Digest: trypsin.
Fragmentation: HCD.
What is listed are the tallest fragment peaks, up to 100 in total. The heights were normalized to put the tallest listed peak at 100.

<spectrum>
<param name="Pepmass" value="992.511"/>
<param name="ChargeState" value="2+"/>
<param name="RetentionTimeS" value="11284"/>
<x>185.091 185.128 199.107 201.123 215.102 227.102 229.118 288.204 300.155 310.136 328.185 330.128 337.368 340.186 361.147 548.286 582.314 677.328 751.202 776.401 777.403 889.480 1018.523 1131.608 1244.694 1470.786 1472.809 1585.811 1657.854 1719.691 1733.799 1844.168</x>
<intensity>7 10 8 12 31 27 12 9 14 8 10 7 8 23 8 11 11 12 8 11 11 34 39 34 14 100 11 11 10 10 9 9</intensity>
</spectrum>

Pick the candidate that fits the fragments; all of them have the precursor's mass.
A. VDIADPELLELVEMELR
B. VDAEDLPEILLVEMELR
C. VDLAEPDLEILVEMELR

Final answer: A, VDIADPELLELVEMELR. How many b and y ions match? 12 for A, 7 for B and 10 for C.

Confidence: fairly confident
Marked peaks:
1470.786  y12
1018.523  y8
1131.608  y9
889.480  y7
215.102  b2
227.102  int PE
340.186  int PEL
1244.694  y10
300.155  int DIA
229.118  int DI
201.123  int DI-CO
677.328  y5
582.314  int PELLE
1585.811  y13
776.401  y6
548.286  y4
185.128  int IA
328.185  b3
288.204  y2
199.107  int PE-CO